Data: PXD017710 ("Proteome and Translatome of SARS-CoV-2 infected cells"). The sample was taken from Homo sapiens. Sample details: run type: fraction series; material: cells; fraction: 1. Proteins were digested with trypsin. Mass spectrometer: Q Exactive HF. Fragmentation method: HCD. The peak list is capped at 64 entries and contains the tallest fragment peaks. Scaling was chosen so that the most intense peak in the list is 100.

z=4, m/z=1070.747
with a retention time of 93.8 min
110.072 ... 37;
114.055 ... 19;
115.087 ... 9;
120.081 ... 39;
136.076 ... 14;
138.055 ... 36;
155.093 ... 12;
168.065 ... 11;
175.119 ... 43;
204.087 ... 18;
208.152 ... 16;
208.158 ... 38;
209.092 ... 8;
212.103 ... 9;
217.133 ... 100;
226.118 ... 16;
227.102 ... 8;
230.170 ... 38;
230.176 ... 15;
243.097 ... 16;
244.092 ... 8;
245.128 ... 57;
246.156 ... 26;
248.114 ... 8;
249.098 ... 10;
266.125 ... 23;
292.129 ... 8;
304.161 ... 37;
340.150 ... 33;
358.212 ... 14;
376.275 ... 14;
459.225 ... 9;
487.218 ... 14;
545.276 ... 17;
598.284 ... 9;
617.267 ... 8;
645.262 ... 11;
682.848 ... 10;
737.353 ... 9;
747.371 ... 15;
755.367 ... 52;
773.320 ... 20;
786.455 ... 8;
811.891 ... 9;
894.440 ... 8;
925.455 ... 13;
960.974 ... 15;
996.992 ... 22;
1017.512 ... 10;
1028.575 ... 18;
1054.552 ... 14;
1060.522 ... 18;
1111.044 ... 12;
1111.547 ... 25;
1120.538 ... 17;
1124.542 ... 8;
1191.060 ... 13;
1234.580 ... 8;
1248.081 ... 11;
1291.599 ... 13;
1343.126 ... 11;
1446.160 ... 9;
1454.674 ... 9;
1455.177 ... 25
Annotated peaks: y1 +R (175.119); y2 +E (304.161); y7 (755.367); y12²⁺ (682.848); y13²⁺ +E (747.371); y14²⁺ +E (811.891); y16²⁺ +VQ (925.455); y17²⁺ +A (960.974); y20²⁺ +GAA (1060.522); y21²⁺ +T (1111.044); y22²⁺ +C[Carbamidomethyl] (1191.060); y23²⁺ +N (1248.081); y24²⁺ +S (1291.599); y27²⁺ +PQT (1454.674); b1 +[Acetyl]-A (114.055); b2 +E (243.097); b3 +P (340.150); b4 +F (487.218); y7-H2O (737.353); y8-NH3 (894.440); y10-NH3 (1120.538); y11-NH3 (1234.580); y27-NH3²⁺ (1446.160); a4 (459.225); int. EP-H2O (209.092); int. NP (212.103); int. PF-CO (217.133); int. QP (226.118); int. EP (227.102); int. PF (245.128); int. QH (266.125); int. YQ (292.129); int. PFL (358.212); imm. H (110.072); imm. F (120.081); imm. Y (136.076); y21²⁺ isotope (1111.547); y27²⁺ isotope (1455.177)
Candidate peptides:
- [Acetyl]-AEPFLSEYQHQPQTSNC[Carbamidomethyl]TGAAAVQEELNPERPPGAEER | 0.90
Modified residues: acetylation on the N-terminus and carbamidomethylation on C17 | Calculated mass: 4278.9512 Da | Explained intensity: 66% | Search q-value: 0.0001 | Observed mass: 4278.959 Da | Residues whose order the peaks leave open: L5-Q11, P12-T14, G19-A21, V23-Q24, L27-R31, P32-E36